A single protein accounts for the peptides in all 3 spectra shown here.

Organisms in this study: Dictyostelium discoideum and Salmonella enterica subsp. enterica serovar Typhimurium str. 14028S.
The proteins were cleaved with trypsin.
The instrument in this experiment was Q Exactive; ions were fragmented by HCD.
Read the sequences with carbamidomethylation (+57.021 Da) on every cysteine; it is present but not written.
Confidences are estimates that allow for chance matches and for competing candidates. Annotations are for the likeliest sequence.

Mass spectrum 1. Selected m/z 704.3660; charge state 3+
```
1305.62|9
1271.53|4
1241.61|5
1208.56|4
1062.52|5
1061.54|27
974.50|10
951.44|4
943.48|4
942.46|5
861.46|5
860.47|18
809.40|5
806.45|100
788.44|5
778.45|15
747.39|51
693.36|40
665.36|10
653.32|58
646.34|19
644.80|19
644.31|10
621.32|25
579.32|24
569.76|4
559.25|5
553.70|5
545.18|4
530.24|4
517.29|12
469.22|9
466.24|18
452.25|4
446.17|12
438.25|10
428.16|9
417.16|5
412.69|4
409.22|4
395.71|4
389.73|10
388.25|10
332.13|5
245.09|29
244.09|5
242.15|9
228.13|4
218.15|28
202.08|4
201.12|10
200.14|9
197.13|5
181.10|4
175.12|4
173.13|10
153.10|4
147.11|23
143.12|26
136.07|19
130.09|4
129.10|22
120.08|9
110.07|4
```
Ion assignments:
* 110.07 = imm H
* 129.10 = y1-H2O
* 130.09 = y1-NH3
* 147.11 = y1
* 200.14 = a3
* 201.12 = y2-NH3
* 202.08 = int SN
* 218.15 = y2
* 228.13 = b3
* 242.15 = int GIA
* 245.09 = int PM(+15.99)
* 332.13 = int PM(+15.99)S
* 388.25 = y4
* 409.22 = int GTHL
* 417.16 = int TEEG
* 446.17 = int PM(+15.99)SN
* 452.25 = b10++
* 517.29 = y5
* 621.32 = y12-CH4SO++
* 644.31 = y12-H2O++
* 644.80 = y12-NH3++
* 646.34 = y6
* 653.32 = y12++
* 693.36 = b8
* 747.39 = y7
* 778.45 = a9
* 788.44 = b9-H2O
* 806.45 = b9
* 860.47 = y8
* 1061.54 = y10
* 1305.62 = y12
Ranked matches:
- GGIGGTHLIPM(+15.99)SNLTEEGIAK: 0.99

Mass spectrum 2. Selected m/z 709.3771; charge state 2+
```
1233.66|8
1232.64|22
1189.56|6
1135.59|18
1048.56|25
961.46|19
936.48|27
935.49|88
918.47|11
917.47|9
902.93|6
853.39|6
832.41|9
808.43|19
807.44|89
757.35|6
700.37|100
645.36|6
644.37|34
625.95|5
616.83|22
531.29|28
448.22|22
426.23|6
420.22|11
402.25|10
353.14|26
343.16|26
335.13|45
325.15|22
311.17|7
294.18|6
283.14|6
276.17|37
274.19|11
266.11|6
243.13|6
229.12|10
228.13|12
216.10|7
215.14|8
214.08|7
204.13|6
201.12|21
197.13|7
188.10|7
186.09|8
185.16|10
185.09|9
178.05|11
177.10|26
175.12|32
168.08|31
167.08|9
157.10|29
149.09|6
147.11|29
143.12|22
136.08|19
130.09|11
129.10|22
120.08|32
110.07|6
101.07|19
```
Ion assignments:
* 101.07 = a1
* 136.08 = imm Y
* 157.10 = int PS-CO
* 167.08 = int PS-H2O
* 168.08 = b2-H2O
* 175.12 = y1
* 185.09 = int PS
* 186.09 = b2
* 201.12 = int SL
* 215.14 = int LE-CO
* 228.13 = int QV
* 243.13 = int LE
* 266.11 = b3-NH3
* 274.19 = y2
* 283.14 = b3
* 353.14 = b4-NH3
* 402.25 = y3
* 426.23 = int PSLQ
* 531.29 = y4
* 616.83 = y10++
* 644.37 = y5
* 700.37 = precursor-H2O++
* 757.35 = b7-NH3
* 807.44 = y6
* 917.47 = y7-H2O
* 918.47 = y7-NH3
* 935.49 = y7
Ranked matches:
- QGPSLQYLEQVR: 0.99

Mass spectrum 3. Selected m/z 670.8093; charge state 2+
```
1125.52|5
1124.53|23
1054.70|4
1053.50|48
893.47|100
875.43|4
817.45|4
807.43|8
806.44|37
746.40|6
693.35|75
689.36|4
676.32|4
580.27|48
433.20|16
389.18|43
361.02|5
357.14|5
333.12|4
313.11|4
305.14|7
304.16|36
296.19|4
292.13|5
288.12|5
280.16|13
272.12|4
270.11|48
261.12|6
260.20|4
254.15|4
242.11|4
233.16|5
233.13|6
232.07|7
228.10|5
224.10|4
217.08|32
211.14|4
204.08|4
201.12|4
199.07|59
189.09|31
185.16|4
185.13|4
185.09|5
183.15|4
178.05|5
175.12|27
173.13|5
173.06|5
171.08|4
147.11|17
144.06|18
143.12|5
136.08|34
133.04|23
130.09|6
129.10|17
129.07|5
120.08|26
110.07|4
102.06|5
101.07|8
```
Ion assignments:
* 102.06 = imm E
* 120.08 = imm F
* 133.04 = imm C(cam)
* 175.12 = y1
* 189.09 = a2
* 199.07 = b2-H2O
* 204.08 = int AC-CO
* 217.08 = b2
* 232.07 = int AC
* 270.11 = b3-H2O
* 288.12 = b3
* 304.16 = y2
* 433.20 = y3
* 580.27 = y4
* 676.32 = y5-NH3
* 693.35 = y5
* 806.44 = y6
* 893.47 = y7
* 1053.50 = y8
* 1124.53 = y9
Ranked matches:
- DTACSILFEER: 0.99

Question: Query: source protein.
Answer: Probable nucleolar GTP-binding protein 1 (nog1, Q54N72, Dictyostelium discoideum).

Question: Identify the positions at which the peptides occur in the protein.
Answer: QGPSLQYLEQVR (144-155), GGIGGTHLIPMSNLTEEGIAK (316-336), DTACSILFEER (339-349).

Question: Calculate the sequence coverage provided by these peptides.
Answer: Sequence coverage is 7% (44 of 674 residues).